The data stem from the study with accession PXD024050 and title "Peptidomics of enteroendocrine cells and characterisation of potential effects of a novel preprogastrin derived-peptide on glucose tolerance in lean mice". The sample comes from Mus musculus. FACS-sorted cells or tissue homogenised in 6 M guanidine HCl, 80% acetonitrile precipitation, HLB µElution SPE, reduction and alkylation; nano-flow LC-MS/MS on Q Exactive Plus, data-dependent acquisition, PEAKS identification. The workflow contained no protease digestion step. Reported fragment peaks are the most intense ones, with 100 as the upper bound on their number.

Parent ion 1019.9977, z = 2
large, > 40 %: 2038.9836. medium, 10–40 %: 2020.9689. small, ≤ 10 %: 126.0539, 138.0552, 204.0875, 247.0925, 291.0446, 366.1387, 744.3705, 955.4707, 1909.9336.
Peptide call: EVRFPDRQYEPYPITE (60%) or another sequence or form (40%)
Neutral mass: 2037.981 Da
Peak identities:
1909.9336  y15
955.4707  y15++
744.3705  b6
2038.9836  precursor